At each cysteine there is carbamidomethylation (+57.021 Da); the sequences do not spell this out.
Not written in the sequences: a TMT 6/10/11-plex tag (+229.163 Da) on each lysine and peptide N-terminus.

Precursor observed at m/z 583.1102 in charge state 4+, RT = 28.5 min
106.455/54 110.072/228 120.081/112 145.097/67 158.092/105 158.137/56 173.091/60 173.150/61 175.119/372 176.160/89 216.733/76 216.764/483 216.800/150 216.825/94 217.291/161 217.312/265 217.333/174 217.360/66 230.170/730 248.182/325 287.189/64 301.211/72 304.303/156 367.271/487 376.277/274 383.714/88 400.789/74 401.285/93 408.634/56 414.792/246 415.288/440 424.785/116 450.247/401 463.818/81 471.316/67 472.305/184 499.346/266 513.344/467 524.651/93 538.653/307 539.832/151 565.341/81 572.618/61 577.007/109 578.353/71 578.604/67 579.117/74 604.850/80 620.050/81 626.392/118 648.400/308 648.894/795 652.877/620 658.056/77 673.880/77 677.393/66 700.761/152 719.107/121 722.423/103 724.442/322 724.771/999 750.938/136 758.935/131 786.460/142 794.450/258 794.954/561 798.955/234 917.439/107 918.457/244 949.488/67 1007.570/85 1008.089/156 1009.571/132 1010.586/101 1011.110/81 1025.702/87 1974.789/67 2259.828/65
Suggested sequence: LEKPVPETEDKK
Confidence: 99%
PTMs: only the fixed ones | Chemical formula: C94[13C]16H185N19[15N]4O30 | Monoisotopic mass: 2328.4076 Da | Bond coverage: 7 of 11 | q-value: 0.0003 | Residues whose order the peaks leave open: L1-E2, P4-V5, P6-E7, T8-E9
Peak annotations: whole tag 230.17, y2++ 367.27, y1 376.28, b3++ 415.29, y3++ 424.79, b2 472.31, b5++ 513.34, y5++ 539.83, precursor-H2O++++ 578.60, y10+++ 620.05, b7++ 626.39, y7++ 652.88, y9++ 750.94, b10++ 798.96

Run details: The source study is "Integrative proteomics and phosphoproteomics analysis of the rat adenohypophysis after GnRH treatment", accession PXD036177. In terms of species, the sample is from Rattus norvegicus. The sample: material: adenohypophysis; multiplexed conditions: negative control and GnRH (gonadorelin) treated. Digested with trypsin. The peptide ions were fragmented by HCD; the mass spectrometer was Q Exactive HF.